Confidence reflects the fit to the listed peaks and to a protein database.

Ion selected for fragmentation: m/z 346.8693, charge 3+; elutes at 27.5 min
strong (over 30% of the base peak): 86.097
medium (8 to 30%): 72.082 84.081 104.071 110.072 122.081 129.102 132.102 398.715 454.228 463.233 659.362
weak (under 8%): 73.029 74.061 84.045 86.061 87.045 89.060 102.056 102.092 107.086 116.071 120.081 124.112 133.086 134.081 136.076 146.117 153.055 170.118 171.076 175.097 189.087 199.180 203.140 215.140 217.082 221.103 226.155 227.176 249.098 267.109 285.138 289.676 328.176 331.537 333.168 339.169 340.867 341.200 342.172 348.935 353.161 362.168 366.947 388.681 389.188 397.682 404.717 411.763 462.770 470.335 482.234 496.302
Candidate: SEHKSPKLL
How sure: fairly confident
PTMs: none
Theoretical neutral mass: 1037.5869 Da
Share of listed intensity explained: 41%
Cleavages seen: 4 of 8
Source protein: Protein FAM161A (FAM161A, Q3B820)
Precursor neutral mass: 1037.586 Da
Residues the ladder does not order: S1-E2, H3-K4, P6-L8
Fragment matches:
* 132.102 = y1
* 470.335 = y4
* 411.763 = y7^2
* 217.082 = b2
* 482.234 = b4
* 285.138 = b5^2
* 227.176 = y2-18
* 189.087 = a2
* 340.867 = prec-18^3
* 84.045 = E-18 immonium
* 84.081 = K-17 immonium
* 86.097 = L/I immonium
* 102.056 = E immonium
* 110.072 = H immonium

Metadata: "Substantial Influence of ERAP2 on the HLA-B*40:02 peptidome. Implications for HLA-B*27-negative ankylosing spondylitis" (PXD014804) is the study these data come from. Species sampled: Homo sapiens. Sample details: strain: HMy2.C1R transfected with HLA-B*40:02; material: B lymphoblastoid cells; extract: HLA class I-bound peptides (W6/32 immunoaffinity, acid elution). Protease digestion: not performed. The fragmentation method was HCD, and the measurements were made on Q Exactive.